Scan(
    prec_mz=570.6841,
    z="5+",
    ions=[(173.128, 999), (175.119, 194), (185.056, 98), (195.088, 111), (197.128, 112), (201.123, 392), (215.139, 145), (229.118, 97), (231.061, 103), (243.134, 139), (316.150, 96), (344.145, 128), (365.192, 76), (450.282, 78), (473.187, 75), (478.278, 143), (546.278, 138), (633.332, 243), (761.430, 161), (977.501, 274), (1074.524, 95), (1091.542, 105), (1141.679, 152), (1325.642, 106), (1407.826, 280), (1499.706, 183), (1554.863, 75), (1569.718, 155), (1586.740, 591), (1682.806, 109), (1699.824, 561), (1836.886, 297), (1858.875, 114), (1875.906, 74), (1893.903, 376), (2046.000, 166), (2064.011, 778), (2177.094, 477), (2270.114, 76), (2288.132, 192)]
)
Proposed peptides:
- SLDDLEIGLGHLSSSSFNSEKNESKR: 0.99
PTMs: none; Mass error: +0.1 ppm; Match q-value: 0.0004; From protein: LIM domain and actin binding 1 (Lima1, G3HX69); Position in protein: 230-255; Taxon: Cricetulus griseus; Measured neutral mass: 2848.384 Da
Matched peaks: {"173.128": "a2", "175.119": "y1", "195.088": "GH internal", "201.123": "b2", "215.139": "LE-28 internal", "229.118": "LD internal", "231.061": "DD internal", "243.134": "LE internal", "316.150": "b3", "344.145": "LDD internal", "365.192": "GLGH internal", "473.187": "DDLE internal", "546.278": "y9^2+", "633.332": "y5", "761.430": "y6", "977.501": "y8", "1074.524": "y9-17", "1091.542": "y9", "1325.642": "y11", "1499.706": "y13", "1569.718": "y14-17", "1586.740": "y14", "1682.806": "y15-17", "1699.824": "y15", "1836.886": "y16", "1875.906": "y17-18", "1893.903": "y17", "2046.000": "y19-18", "2064.011": "y19", "2177.094": "y20", "2288.132": "y21-18"}

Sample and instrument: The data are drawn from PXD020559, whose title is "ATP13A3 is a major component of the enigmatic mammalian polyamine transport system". Sample: Cricetulus griseus. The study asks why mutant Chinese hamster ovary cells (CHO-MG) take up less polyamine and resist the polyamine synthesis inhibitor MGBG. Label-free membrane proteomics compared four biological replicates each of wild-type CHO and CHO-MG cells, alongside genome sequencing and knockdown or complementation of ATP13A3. The digestion used trypsin. Note that the instrument was Q Exactive HF. Multiply charged fragments may be listed at their singly charged m/z, since the data were charge-deconvoluted.